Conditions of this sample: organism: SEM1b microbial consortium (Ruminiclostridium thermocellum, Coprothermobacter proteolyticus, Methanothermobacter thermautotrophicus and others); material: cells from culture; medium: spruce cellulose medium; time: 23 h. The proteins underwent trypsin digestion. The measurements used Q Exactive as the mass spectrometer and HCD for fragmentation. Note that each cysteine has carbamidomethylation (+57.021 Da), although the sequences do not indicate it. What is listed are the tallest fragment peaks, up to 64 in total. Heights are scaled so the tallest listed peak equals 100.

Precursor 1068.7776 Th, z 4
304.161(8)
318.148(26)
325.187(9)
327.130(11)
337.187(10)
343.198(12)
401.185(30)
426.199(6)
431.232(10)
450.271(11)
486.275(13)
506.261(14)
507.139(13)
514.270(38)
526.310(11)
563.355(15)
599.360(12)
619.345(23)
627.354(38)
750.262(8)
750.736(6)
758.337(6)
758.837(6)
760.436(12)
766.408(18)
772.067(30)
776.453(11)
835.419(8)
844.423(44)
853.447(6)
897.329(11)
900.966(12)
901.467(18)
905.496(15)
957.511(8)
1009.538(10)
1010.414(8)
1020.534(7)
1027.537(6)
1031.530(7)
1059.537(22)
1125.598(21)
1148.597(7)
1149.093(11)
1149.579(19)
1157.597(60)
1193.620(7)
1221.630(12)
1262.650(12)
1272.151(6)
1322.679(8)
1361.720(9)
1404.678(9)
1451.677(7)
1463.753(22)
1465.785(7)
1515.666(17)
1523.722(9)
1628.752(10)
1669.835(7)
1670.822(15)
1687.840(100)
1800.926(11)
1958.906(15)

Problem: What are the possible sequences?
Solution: DKVYIFSGVM(ox)EDDITTGAPVGM(ox)IIPNDVIEDEHINKHK
Certainty: very high
Other candidates: none

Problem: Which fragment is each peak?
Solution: y14 1687.840, y20++ 1157.597, y14++ 844.423, int PVGM(ox)II 627.354, int PVGM(ox)I 514.270, y20+++ 772.067, int PVGM(ox) 401.185, int GM(ox)I 318.148, b5 619.345, y18++ 1059.537, y20-CH4SO++ 1125.598, b6 766.408, y15++ M+1 901.467, b13 1515.666, y14-NH3 1670.822, y7 905.496, b18 1958.906, b4 506.261, int M(ox)EDD 507.139, y10 1262.650, y15++ 900.966, y22++ 1221.630, b3 343.198, y20-NH3++ 1149.093, y4 526.310, int PND 327.130, y15 1800.926, y6 776.453, b14 1628.752, b9 1009.538, int GM(ox)II 431.232, y11 1361.720, b3-H2O 325.187, y16++ 957.511, y24++ 1322.679, y14-H2O 1669.835, b13-CH4SO 1451.677, y20-H2O++ 1148.597, y18-CH4SO++ 1027.537, b7 853.447, y23++ 1272.151, b13++ M+1 758.837, int PNDV 426.199, b13++ 758.337

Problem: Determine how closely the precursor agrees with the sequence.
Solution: The m/z should be 1068.7764 in theory, so the error is +1.1 ppm.

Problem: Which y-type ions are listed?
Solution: y4, y6, y7, y10, y11, y14, y15, y16, y18, y20, y22, y23 and y24.

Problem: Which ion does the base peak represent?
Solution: m/z 1687.840 = y14; the last 14 residues (PNDVIEDEHINKHK), charge 1+.

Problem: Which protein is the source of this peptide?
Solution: Chorismate synthase (aroC, A3DDD8, Acetivibrio thermocellus), residues 77 to 114.